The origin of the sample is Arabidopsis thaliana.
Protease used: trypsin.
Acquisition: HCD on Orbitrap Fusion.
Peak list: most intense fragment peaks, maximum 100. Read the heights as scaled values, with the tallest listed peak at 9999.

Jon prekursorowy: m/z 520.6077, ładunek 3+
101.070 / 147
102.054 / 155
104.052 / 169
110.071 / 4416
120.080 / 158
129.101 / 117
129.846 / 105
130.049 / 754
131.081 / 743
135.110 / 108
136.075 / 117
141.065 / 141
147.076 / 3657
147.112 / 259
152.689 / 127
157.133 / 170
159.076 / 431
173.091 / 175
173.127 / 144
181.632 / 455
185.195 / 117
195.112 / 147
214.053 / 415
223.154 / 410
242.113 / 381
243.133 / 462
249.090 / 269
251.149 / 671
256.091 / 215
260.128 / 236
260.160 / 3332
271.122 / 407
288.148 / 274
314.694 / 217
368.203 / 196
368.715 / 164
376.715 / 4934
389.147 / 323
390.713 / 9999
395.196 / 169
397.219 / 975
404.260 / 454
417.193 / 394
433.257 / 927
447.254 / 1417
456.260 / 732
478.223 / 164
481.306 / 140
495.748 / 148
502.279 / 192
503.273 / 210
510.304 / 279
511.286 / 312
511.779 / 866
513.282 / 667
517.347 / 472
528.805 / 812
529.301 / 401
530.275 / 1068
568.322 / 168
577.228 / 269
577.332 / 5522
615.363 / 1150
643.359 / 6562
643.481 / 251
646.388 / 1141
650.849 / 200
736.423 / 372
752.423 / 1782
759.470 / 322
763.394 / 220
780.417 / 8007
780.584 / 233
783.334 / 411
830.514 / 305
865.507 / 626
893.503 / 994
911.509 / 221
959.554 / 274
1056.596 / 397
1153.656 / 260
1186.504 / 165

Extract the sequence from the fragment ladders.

Precursor m/z 520.6077 at 3+ works out to 1558.801 Da neutral mass.

y series read C-terminus first; origin at water plus a proton (19.018):
y1 147.112: +128.094 = K
y3 404.260: +257.148 = a gap, perhaps E + K, or R + T
y4 517.347: +113.087 = L/I
y5 646.388: +129.041 = E
y6 759.470: +113.082 = L/I
y7 830.514: +71.044 = A
y8 959.554: +129.040 = E
y9 1056.596: +97.042 = P
y10 1153.656: +97.060 = P
Interval from the last y ion to the full peptide (MH+): 406.15 = unidentified residues

b ions read from the N-terminal end; the starting point is a proton (1.007):
b2 159.076: +158.069 = a gap, perhaps A + S, or G + T
b3 260.128: +101.052 = T

Given the precursor mass, the b ion at 260.128 and the y ion at 1153.656 break bonds that are 147.03 apart: M(+15.99)

What the steps support is [158.069 Da]TM[Oxidation]PPEALEL[257.148 Da]K; they leave the rest open. Read L as L or I.

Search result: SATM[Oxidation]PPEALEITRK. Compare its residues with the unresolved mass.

The gap of 158.069 is SA, calculated 158.069.
The gap of 257.148 is TR, calculated 257.149.
Total: 1558.802 Da calculated, 1558.801 Da from the precursor.

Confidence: 99%
Identified fragments: y10(2+) 577.33, y5 646.39, y9(2+) 528.81, a2 131.08, y4 517.35, y3 404.26, b2 159.08, b8-H2O 783.33, y9 1056.60, b3-H2O 242.11, b4-H2O 389.15, y6 759.47, y7 830.51, y8 959.55, y10 1153.66, y1 147.11, b3 260.13, y5-H2O(2+) 314.69, y11(2+) 650.85, imm. M 104.05, y10-H2O(2+) 568.32, imm. E 102.05, b2-H2O 141.07, y1-H2O 129.10